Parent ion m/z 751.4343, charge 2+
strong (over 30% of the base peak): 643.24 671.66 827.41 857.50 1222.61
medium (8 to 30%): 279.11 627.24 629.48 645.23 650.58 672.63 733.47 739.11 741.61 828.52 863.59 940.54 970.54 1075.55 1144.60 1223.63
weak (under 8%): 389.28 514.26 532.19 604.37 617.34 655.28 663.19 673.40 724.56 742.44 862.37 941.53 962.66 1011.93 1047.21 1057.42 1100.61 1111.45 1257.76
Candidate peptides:
1. IMLSSLPGVAVTSVK | 99%
Modified residues: none
Theoretical neutral mass: 1500.8586 Da
Cleavages seen: 5 of 14
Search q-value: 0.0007
Protein: DNA-directed RNA polymerase subunit alpha (rpoA, A0A1F2PLK1)
Residues: 43-57
Neutral mass: 1500.854 Da
Stretches of unproven order: I1-M2, P7-V9, A10-K15
Peak identities:
604.37 → y6
857.50 → y9
970.54 → y10
1144.60 → y12
1257.76 → y13
629.48 → y13++
532.19 → b5
645.23 → b6
514.26 → b5-H2O
627.24 → b6-H2O
617.34 → a6

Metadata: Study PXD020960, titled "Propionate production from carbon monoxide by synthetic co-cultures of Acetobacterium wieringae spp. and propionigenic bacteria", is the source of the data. The study covers Acetobacterium wieringae and Anaerotignum neopropionicum DSM 3847. Sample details: strain: Acetobacterium wieringae strain JM + Anaerotignum neopropionicum DSM 3847; material: cell pellet; treatment: carbon monoxide with 20 mM acetate; medium: basal medium with 1 mM formate, 0.1 g/L yeast extract, 20 mM acetate, CO/N2/CO2 (50:30:20) headspace; time: day 4; extract: SDS lysate, in-gel trypsin digest; fraction: gel slice 2. Proteolytic enzyme: trypsin. Peptides were fragmented with CID and the spectra were recorded on LTQ Orbitrap. The fragment scans are low resolution (about ±0.5 m/z).